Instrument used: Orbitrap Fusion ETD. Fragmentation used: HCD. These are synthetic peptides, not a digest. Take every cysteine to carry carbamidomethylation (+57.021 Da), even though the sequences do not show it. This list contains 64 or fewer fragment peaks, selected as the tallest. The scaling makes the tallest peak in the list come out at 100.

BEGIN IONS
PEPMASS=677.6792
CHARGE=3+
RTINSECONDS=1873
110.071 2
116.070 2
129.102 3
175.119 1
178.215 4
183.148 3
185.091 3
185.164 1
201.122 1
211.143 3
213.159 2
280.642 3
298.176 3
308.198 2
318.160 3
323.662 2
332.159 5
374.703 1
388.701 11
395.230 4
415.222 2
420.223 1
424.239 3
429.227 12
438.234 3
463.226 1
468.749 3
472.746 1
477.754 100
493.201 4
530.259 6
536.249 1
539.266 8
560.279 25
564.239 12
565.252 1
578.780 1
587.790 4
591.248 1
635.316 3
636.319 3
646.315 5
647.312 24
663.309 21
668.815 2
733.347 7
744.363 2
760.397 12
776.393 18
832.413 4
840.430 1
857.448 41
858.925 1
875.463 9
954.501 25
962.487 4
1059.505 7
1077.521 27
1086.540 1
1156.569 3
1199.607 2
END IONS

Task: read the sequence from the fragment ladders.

The precursor's neutral mass is 2030.016 Da, given m/z 677.6792 and charge 3+.

y ions in order from the C-terminus, measured from water plus a proton (19.018):
y1 175.119: +156.101 = R
y(n) 463.226: +288.107 = a gap that fits C(+57.02) + K, or C(+57.02) + Q (order open)
y(n) 560.279: +97.053 = P
y(n) 647.312: +87.033 = S
y(n) 760.397: +113.085 = L/I
y(n) 857.448: +97.051 = P
y(n) 954.501: +97.053 = P
y(n) 1156.569: +202.068 = a gap that fits A + M, or D + S (order open)
The last y ion falls 874.45 short of MH+, which corresponds to an unresolved gap

The b ions, taken from the N-terminus, build up from a proton (1.007):
b(n) 493.201: +492.194 = an unresolved gap
b(n) 564.239: +71.038 = A
b(n) 663.309: +99.070 = V
b(n) 776.393: +113.084 = L/I
b(n) 875.463: +99.070 = V
b(n) 962.487: +87.024 = S
b(n) 1077.521: +115.034 = D

That gives <gap 492.194>AVLVSDPPLSP<gap 288.107>R; these steps do not settle the rest. L = Leu or Ile.

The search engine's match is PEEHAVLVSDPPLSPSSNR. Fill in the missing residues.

- PEEH: calculated 492.197, observed 492.194
- SSN: calculated 288.107, observed 288.107
Calculated mass 2030.007 Da; observed 2030.016 Da.

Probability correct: 0.99
Assigned peaks:
477.754: y9²⁺
857.448: y8
1077.521: b10
560.279: y5
954.501: y9
647.312: y6
663.309: b6
776.393: b7
564.239: b5
760.397: y7
429.227: y8²⁺
388.701: b7²⁺
875.463: b8
539.266: b10²⁺
1059.505: b10-H2O
530.259: b10-H2O²⁺
332.159: b6²⁺
395.230: int PPLS
962.487: b9
493.201: b4
587.790: b11²⁺
183.148: int PL-CO
468.749: y9-H2O²⁺
298.176: int PLS
438.234: b8²⁺
185.091: int SP
280.642: y5²⁺
211.143: int PL
636.319: b12²⁺
1156.569: y11
635.316: a6
110.071: imm H
415.222: int LVSD
213.159: int VL
308.198: int PPL
840.430: y8-NH3
201.122: int LS
420.223: y8-H2O²⁺
463.226: y4
175.119: y1
536.249: a5
578.780: y11²⁺
472.746: b9-H2O²⁺
565.252: b5 M+1
185.164: int VL-CO